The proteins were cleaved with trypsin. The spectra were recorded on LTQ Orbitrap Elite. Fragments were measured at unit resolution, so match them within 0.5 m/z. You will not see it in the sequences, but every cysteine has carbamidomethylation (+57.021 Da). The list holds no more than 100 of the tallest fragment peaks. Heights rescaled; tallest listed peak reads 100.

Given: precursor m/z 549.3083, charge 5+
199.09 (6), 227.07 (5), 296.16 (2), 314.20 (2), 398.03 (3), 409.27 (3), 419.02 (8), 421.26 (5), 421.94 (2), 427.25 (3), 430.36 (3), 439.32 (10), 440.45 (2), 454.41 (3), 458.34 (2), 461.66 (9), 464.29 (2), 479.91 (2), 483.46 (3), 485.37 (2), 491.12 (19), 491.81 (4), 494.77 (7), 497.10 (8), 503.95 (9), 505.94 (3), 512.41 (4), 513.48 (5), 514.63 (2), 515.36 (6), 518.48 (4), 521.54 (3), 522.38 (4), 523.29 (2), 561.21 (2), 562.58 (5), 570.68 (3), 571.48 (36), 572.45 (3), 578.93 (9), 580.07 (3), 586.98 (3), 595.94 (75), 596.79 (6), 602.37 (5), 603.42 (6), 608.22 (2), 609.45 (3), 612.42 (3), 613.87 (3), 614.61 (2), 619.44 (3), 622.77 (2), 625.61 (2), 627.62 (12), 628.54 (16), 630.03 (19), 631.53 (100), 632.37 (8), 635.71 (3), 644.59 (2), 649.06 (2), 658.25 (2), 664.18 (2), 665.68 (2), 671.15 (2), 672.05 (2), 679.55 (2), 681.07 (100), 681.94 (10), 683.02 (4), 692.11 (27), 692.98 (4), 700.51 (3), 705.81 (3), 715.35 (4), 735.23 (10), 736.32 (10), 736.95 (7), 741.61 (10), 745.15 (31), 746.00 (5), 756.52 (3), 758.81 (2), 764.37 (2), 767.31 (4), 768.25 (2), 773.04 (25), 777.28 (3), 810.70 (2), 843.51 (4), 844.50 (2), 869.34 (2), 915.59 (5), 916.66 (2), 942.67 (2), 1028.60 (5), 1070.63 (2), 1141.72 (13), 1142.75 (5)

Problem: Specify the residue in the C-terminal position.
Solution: Residue: lysine (K).

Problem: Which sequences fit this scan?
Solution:
#1 IISLLSGKEEAIQVAIAELHQQHSK (prob. 99%)

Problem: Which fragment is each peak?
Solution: y7 2+ = 439.32; y8 2+ = 503.95; b11 2+ = 571.48; y10 2+ = 595.94; b6 or y5 = 627.62; y11 2+ = 631.53; y12 2+ = 681.07; b13 2+ = 692.11; y20 3+ = 735.23; y13-H2O 2+ = 736.32; b14 2+ = 741.61; y13 2+ = 745.15; y21 3+ = 773.04; b15 2+ = 777.28; b10 = 1070.63; b11 = 1141.72; b11 isotope = 1142.75

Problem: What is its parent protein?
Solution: Golgin B1 (Golgb1, G3V6A8), residues 2361 to 2385.

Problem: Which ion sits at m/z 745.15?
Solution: Peak m/z 745.15 -> y13 2+: the last 13 residues (QVAIAELHQQHSK), charge 2+.

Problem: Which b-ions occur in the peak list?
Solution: b10, b11, b13, b14 and b15.

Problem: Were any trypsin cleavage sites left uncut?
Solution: Count: 1. Location: after K8.